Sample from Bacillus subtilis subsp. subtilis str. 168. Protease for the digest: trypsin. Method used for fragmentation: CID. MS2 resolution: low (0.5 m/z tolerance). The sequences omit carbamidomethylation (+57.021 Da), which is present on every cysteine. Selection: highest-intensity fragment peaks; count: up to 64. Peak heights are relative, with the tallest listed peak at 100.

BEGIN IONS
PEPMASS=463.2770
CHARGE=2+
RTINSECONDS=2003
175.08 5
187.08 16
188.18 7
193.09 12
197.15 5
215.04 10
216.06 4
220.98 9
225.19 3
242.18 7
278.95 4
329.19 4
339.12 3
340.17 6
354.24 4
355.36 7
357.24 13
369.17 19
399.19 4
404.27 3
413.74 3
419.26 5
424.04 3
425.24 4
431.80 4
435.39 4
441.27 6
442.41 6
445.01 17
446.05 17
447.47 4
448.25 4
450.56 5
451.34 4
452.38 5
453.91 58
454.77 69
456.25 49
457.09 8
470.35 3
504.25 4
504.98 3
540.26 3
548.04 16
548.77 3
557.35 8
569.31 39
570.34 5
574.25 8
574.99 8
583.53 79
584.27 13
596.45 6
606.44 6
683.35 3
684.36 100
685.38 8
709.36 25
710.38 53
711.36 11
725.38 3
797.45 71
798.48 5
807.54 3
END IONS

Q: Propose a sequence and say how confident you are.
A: KIDISPPR
Confidence in the match: very strong

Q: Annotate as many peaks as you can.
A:
y1: 175.08
y3: 369.17
y4: 456.25
y5: 569.31
y6: 684.36
y7: 797.45
b2: 242.18
b3: 357.24
b4: 470.35
b5: 557.35
b2-NH3: 225.19
b3-H2O: 339.12
b3-NH3: 340.17
b4-H2O: 452.38
b5-NH3: 540.26
a3: 329.19
p-H2O++: 453.91
y4 isotope: 457.09
y5 isotope: 570.34
y6 isotope: 685.38
y7 isotope: 798.48

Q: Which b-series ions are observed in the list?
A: b2, b3, b4 and b5.

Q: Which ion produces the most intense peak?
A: m/z 684.36 = y6; the last 6 residues (DISPPR), charge 1+.

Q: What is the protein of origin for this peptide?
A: Flagellar motor switch phosphatase FliY (fliY, P24073), residues 160 to 167.

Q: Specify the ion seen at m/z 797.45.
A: The peak at m/z 797.45 comes from y7, that is, the last 7 residues (IDISPPR), charge 1+.